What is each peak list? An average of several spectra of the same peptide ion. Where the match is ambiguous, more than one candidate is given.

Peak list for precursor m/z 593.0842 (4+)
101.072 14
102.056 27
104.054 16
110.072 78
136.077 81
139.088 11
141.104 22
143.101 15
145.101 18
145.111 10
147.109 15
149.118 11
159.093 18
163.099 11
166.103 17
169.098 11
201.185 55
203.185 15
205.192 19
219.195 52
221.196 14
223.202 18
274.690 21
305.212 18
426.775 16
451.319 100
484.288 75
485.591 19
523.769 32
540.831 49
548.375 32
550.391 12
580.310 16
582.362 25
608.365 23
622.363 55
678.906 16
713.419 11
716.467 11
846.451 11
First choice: [iTRAQ8plex]-K[iTRAQ8plex]DDLYLSSEQMK[iTRAQ8plex]
Assignment confidence: very strong, 99%
Lower-ranked matches: nothing close
Theoretical neutral mass: 2368.3076 Da | Backbone bonds with an ion: 7 of 11 | Protein match: Ribonuclease R (rnr, P21499) | Organism: Escherichia coli | Stretches of unproven order: K1-D2, S7-Q10
Assigned peaks: y1 = 451.319, imm(Y) = 136.077, b3^2 = 484.288, b5^2 = 622.363, b4^2 = 540.831, imm(E) = 102.056, y2 = 582.362, cleaved tag = 305.212, b6^2 = 678.906, imm(M) = 104.054, b2^2 = 426.775, imm(Q) = 101.072, b7-H2O^2 = 713.419

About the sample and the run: The specimen is from Escherichia coli. Precursor fragmentation: HCD.